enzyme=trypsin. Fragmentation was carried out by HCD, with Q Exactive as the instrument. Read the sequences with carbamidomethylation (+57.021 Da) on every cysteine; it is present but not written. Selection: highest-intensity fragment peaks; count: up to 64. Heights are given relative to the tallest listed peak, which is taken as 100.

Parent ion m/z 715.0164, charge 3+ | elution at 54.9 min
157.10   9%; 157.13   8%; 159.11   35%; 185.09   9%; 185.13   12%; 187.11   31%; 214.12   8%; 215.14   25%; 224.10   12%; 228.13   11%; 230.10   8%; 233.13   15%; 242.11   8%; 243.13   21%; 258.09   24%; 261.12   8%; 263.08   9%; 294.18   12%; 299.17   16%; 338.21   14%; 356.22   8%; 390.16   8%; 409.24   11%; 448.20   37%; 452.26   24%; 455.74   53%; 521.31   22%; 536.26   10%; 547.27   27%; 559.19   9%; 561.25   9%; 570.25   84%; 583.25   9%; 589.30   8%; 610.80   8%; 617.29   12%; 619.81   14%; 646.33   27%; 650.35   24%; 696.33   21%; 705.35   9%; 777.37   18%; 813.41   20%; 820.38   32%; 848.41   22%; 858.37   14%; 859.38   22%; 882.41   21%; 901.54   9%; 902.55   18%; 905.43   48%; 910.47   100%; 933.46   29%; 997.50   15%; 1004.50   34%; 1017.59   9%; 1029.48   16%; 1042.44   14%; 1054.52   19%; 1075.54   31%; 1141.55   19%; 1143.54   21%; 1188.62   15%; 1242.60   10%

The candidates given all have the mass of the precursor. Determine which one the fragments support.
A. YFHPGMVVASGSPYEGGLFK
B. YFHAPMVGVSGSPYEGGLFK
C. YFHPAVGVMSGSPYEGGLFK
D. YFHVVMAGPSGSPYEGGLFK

Final answer: D, YFHVVMAGPSGSPYEGGLFK. b and y ions with a match: 12 for A, 12 for B, 12 for C and 17 for D.

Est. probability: 99%
Matched peaks: 224.10 GPS-H2O internal, 228.13 GGL internal, 242.11 GPS internal, 294.18 y2, 390.16 PYE internal, 448.20 b3, 455.74 y8^2, 521.31 y5, 536.26 b10-H2O^2, 547.27 b4, 610.80 y12-H2O^2, 617.29 b12^2, 619.81 y12^2, 646.33 b5, 650.35 y6, 777.37 b6, 813.41 y7, 848.41 b7, 905.43 b8, 910.47 y8, 997.50 y9, 1054.52 y10, 1141.55 y11